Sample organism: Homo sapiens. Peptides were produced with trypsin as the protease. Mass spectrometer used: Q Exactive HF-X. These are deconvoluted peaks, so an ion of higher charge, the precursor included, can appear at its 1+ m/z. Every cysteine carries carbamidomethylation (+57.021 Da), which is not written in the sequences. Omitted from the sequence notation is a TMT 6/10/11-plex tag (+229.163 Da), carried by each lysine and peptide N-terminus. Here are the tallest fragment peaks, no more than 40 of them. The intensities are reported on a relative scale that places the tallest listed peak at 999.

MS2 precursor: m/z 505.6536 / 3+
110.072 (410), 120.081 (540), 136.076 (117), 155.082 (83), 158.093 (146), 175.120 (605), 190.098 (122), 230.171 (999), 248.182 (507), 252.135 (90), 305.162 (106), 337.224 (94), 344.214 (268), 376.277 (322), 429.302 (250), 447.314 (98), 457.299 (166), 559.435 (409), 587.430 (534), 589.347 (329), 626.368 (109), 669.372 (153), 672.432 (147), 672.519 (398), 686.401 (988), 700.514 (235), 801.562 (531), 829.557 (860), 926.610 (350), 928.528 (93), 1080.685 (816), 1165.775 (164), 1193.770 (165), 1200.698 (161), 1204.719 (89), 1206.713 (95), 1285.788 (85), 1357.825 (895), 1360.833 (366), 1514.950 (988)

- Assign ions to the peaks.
  175.120 y1+ +R | 589.347 y5+ | 686.401 y6+ +P | 928.528 y8+ +IE | 587.430 b1+ +K | 700.514 b2+ +I | 829.557 b3+ +E | 926.610 b4+ +P | 1080.685 b6+ +PG | 1193.770 b7+ +L | 158.093 y1-NH3+ | 305.162 y2-NH3+ | 669.372 y6-NH3+ | 559.435 a1+ | 672.519 a2+ | 801.562 a3+ | 1165.775 a7+ | 1514.950 p+ | 155.082 internal-PG | 252.135 internal-PPG | 120.081 Imm-F | 230.171 whole tag

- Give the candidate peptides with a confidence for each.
  KIEPPGLFR
Match confidence: high, 99%

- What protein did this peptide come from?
  DNA topoisomerase I, mitochondrial (TOP1MT, Q969P6), residues 190 to 198; the same sequence is also encoded elsewhere (other genes: 1).

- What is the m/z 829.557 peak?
  At m/z 829.557 the ion is b3+, which denotes the first 3 residues (KIE), charge 1+.

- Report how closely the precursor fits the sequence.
  Compared with the calculated m/z (505.6535), the error amounts to +0.2 ppm.

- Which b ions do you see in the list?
  b1, b2, b3, b4, b6 and b7.